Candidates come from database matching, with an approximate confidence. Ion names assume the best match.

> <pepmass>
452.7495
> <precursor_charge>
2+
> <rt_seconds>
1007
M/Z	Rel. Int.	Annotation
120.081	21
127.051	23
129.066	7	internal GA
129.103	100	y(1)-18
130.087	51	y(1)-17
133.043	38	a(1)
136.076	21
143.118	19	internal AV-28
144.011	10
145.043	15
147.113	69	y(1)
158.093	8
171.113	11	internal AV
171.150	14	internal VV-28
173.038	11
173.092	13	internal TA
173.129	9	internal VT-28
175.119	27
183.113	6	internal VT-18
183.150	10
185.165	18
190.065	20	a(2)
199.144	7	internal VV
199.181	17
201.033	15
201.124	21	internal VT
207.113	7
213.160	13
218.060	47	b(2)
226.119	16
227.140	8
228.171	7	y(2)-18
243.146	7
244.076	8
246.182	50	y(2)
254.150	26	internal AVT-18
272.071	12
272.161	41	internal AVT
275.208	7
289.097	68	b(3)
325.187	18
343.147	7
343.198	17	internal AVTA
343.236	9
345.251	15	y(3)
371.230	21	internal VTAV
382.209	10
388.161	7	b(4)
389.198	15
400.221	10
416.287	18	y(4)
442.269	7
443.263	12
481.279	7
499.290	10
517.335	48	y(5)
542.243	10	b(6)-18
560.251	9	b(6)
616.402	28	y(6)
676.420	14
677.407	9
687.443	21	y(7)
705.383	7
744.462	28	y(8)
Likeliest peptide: C(cam)GAVTAVVK (confident)
PTMs: carbamidomethylation on C1
Chemical formula: C38H69N11O12S
Calculated mass: 903.4848 Da
Matched intensity: 68%
Backbone bonds with an ion: 8 of 8
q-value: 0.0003
Measured neutral mass: 903.484 Da
Order not fixed by the main ion series: none

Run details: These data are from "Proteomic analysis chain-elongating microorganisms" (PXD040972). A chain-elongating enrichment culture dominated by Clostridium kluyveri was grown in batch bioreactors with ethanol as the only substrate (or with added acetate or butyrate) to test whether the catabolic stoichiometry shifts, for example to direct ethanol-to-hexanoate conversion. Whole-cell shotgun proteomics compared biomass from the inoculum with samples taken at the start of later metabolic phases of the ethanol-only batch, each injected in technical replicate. Proteins were subjected to digestion with trypsin. The fragmentation method was HCD, and the measurements were made on Q Exactive.